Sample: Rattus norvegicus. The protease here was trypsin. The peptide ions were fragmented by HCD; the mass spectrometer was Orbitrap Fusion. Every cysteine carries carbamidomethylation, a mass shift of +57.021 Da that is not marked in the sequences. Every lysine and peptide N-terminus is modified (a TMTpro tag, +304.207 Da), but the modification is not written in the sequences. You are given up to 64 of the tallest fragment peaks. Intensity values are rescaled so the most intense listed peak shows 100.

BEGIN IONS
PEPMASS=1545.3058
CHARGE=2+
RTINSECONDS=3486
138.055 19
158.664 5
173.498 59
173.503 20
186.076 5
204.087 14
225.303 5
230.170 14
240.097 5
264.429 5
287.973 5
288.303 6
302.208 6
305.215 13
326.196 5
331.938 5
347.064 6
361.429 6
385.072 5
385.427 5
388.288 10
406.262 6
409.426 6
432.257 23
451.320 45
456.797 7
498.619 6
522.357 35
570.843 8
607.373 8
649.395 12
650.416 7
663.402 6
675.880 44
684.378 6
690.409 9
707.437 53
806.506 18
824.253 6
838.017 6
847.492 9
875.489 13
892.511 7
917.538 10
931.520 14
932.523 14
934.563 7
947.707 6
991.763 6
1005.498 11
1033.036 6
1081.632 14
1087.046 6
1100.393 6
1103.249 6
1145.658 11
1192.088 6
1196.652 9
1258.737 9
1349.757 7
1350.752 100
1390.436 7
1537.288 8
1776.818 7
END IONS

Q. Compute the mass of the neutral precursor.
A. 3088.597 Da, obtained as 2 × (m/z − 1.00728).

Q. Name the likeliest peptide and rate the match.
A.
  TSRPENAIIYSNNEDFQVGQAK: 0.99

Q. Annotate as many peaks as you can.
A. cleaved tag 305.215; b1 406.262; y1 451.320; y2 522.357; b3 649.395; y3 650.416; y4-NH3 690.409; y4 707.437; y5 806.506; a5 847.492; b5 875.489; y6-NH3 917.538; y6 934.563; y7 1081.632; b18 2+ 1192.088; y8 1196.652